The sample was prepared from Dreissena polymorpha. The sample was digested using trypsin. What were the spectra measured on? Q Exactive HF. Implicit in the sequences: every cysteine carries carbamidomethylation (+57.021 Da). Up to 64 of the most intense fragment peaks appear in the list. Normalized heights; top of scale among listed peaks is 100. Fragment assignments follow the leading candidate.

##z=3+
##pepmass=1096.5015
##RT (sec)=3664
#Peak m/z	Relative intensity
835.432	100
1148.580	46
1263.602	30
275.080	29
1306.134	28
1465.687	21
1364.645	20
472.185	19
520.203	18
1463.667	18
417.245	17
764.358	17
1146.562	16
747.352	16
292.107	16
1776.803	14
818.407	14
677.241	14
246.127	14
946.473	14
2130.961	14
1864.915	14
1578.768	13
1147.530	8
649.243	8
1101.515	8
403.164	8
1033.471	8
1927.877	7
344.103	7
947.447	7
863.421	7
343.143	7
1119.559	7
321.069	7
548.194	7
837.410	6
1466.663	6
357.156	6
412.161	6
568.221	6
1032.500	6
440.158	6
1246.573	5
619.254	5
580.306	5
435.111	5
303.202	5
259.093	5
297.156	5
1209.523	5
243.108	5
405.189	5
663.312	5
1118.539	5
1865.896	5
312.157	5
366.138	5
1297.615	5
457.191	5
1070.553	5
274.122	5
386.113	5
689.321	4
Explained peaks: 835.432 [y8], 1148.580 [y11], 1263.602 [y12], 275.080 [b3], 1306.134 [y24 2+], 1465.687 [y14], 1364.645 [y13], 472.185 [int PVCD], 520.203 [a5], 417.245 [y4], 747.352 [int PVCDFK], 818.407 [y8-NH3], 677.241 [b6], 246.127 [int CL-CO], 946.473 [y9-NH3], 1864.915 [y18], 1578.768 [y15], 649.243 [a6], 403.164 [int CLE], 1119.559 [y21-NH3 2+], 321.069 [int CC], 548.194 [b5], 1246.573 [y12-NH3], 619.254 [int PVCDF], 580.306 [y5], 435.111 [b4], 303.202 [y3], 1297.615 [y24-NH3 2+], 1070.553 [y20 2+], 274.122 [int CL]
Top hit: GGCCLEPVCDFKGTQLTTN(+0.98)GQQPGTYNGVK - confident, 98%
Modifications: deamidation on N19 | Calculated mass: 3286.4693 Da | Precursor error: +4.1 ppm | Intensity explained: 66% | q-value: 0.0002 | Species: Dreissena polymorpha | Measured neutral mass: 3286.483 Da | Order not fixed by the main ion series: G1-C3, P7-D10, F11-K12, G13-Q15, G20-Q22, P23-T25, G28-K30